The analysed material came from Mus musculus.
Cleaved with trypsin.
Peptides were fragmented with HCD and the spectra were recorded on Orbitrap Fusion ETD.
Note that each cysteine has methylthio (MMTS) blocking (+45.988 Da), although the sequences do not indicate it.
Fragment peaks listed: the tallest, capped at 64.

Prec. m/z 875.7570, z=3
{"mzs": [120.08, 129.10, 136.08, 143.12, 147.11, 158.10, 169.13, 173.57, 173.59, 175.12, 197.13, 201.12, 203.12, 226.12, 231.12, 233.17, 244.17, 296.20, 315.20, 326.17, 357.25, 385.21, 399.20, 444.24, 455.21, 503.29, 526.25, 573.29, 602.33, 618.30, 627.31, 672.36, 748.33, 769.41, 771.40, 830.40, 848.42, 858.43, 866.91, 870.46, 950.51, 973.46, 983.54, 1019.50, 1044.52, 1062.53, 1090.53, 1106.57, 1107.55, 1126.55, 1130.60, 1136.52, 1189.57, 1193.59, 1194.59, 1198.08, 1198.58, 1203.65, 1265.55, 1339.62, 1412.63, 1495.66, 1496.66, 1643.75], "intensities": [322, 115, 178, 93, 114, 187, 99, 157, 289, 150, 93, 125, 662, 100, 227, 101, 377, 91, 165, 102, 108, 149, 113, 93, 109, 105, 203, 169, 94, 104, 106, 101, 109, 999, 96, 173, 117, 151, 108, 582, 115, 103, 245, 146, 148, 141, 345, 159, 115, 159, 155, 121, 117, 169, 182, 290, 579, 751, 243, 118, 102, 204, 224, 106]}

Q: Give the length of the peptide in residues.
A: Residue count: 23.

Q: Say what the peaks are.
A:
m/z 147.11: y1 +K
m/z 244.17: y2 +P
m/z 315.20: y3 +A
m/z 444.24: y4 +E
m/z 573.29: y5 +E
m/z 672.36: y6 +V
m/z 769.41: y7 +P
m/z 385.21: y7^2+
m/z 870.46: y8 +T
m/z 983.54: y9 +L
m/z 1130.60: y10 +F
m/z 1044.52: y18^2+
m/z 1198.08: y21^2+ +GSY
m/z 231.12: b2 +MV
m/z 848.42: b8
m/z 1495.66: b13
m/z 748.33: b13^2+
m/z 129.10: y1-H2O
m/z 1189.57: y21-NH3^2+
m/z 830.40: b8-H2O
m/z 203.12: a2
m/z 169.13: internal PV-CO
m/z 197.13: internal PV
m/z 326.17: internal PVE
m/z 455.21: internal PVEE
m/z 526.25: internal PVEEA
m/z 120.08: imm(F)
m/z 136.08: imm(Y)
m/z 1198.58: y21^2+ M+1
m/z 1496.66: b13 M+1

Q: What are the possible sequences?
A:
1) MVGSYGPRPEEYEFLTPVEEAPK | very high, 99%

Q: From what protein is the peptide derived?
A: Rho GDP-dissociation inhibitor 2 (Arhgdib, Q61599), residues 141 to 163.